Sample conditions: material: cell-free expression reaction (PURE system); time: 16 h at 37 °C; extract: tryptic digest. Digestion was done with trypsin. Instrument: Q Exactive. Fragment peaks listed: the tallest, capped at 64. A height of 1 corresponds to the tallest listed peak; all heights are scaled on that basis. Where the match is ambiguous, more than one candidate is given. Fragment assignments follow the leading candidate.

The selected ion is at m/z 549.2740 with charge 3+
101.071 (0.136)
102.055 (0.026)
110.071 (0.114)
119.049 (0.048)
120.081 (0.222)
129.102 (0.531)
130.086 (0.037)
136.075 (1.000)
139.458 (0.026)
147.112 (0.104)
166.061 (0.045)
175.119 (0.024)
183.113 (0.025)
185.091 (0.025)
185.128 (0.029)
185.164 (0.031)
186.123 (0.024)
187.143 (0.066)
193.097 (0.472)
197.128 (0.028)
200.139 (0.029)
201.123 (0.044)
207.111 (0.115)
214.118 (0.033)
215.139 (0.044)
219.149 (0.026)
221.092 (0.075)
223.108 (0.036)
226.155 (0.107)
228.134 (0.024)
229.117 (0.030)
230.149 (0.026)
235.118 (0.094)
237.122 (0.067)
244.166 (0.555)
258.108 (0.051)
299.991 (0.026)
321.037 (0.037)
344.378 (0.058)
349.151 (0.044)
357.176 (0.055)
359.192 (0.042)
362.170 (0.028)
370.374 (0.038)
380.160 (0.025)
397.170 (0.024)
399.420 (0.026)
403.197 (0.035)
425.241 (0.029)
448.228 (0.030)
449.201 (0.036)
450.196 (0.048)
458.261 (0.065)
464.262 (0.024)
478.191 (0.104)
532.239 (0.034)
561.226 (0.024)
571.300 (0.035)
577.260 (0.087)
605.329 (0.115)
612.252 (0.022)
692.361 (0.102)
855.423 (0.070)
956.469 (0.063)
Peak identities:
101.071 → Imm-Q
102.055 → Imm-E
120.081 → Imm-F
129.102 → y1-H2O
130.086 → y1-NH3
136.075 → Imm-Y
147.112 → y1
187.143 → int IT-CO
193.097 → a2
197.128 → int IT-H2O
201.123 → int EV-CO
215.139 → int IT
221.092 → b2
226.155 → y2-H2O
229.117 → int EV
244.166 → y2
258.108 → int QE
349.151 → b3
357.176 → int QEV
359.192 → y3
362.170 → int FVD
449.201 → int SFVD
450.196 → a4
458.261 → y4
478.191 → b4
577.260 → b5
605.329 → y5
692.361 → y6
855.423 → y7
956.469 → y8
Leading candidate: GYQEVITYSFVDPK
Estimated confidence: secure, 99%
Modified residues: none
Calculated monoisotopic mass: 1644.8035 Da
Precursor error: -2.0 ppm
Explained intensity: 77%
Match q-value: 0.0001
Residues whose order the peaks leave open: G1-Y2